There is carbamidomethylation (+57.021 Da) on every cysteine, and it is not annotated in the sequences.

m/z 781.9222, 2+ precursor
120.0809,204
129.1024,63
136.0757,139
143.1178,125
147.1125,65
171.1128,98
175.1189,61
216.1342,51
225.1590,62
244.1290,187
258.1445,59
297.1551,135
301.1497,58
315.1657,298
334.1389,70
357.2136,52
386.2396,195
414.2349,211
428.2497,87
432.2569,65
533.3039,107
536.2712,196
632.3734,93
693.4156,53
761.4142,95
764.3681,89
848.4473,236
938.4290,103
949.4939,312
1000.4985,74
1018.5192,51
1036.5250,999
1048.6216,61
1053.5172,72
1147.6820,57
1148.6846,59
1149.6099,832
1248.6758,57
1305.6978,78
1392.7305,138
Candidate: AVSGVISTSEVTGVTR
Estimated confidence: 99%
PTMs: none
Formula: C65H115N19O25
Precursor error: -0.8 ppm
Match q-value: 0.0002
Protein match: Putative lipoprotein (PBR_1964, D8DWD4)
Location: 213-228
Protein's organism: Segatella baroniae
Observed mass: 1561.830 Da
Fragment ions: {"143.1178": "a2", "171.1128": "b2", "175.1189": "y1", "244.1290": "internal VSG", "258.1445": "b3", "297.1551": "b4-H2O", "315.1657": "b4", "357.2136": "internal SGVI", "386.2396": "a5", "414.2349": "b5", "432.2569": "y4", "533.3039": "y5", "632.3734": "y6", "761.4142": "y7", "848.4473": "y8", "949.4939": "y9", "1018.5192": "y10-H2O", "1036.5250": "y10", "1149.6099": "y11", "1248.6758": "y12", "1305.6978": "y13", "1392.7305": "y14"}

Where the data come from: The sample is from Segatella baroniae B14. Prevotella bryantii B14 was grown anaerobically with or without monensin (ethanol vehicle control) and sampled over 72 h for label-free proteomics. The design compares monensin-treated and control cultures across time points, with triplicate cultures. Recorded for this sample: strain: B14; material: cells; medium: M2-B. The protease used was trypsin. Instrument: Q Exactive HF (fragmentation by HCD).